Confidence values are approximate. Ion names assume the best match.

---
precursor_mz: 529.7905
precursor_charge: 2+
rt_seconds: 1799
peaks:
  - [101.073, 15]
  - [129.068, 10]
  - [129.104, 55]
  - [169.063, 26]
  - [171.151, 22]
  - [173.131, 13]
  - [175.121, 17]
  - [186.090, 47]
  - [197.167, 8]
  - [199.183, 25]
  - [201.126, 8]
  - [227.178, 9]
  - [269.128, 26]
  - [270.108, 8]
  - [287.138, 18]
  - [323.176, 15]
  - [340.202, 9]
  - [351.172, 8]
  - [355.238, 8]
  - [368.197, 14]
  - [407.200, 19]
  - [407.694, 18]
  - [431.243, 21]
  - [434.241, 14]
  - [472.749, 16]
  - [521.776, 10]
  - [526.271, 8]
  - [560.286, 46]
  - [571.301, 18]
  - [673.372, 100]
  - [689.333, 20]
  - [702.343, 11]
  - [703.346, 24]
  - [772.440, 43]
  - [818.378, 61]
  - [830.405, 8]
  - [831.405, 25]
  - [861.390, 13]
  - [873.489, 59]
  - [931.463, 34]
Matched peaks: 175.121 -> y1+, 431.243 -> y4+, 560.286 -> y5+, 673.372 -> y6+, 772.440 -> y7+, 873.489 -> y8+, 186.090 -> b2+, 287.138 -> b3+, 169.063 -> b2-NH3+, 269.128 -> b3-H2O+, 270.108 -> b3-NH3+, 368.197 -> b4-H2O+, 173.131 -> internal TV-CO, 201.126 -> internal TV, 101.073 -> Imm-Q
Proposed peptide: GQTVIENAAR - very strong, 99%
Modifications: none
Chemical formula: C43H75N15O16
Calculated mass: 1057.5516 Da
Bond coverage: 6 of 9
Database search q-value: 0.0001
Observed mass: 1057.566 Da
Further peaks fit a co-eluting peptide: LLQMHATSR, charge 2, m/z 528.79; its peaks: 227.178 -> b2+, 355.238 -> b3+, 434.241 -> y4+, 571.301 -> y5+, 702.343 -> y6+, 830.405 -> y7+

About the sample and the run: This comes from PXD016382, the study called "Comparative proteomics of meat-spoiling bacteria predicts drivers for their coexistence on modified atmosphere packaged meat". Recorded for this sample: material: bacterial cells; medium: meat simulation medium; time: exponential growth phase. The protease used was trypsin. These are HCD spectra acquired on Q Exactive HF-X.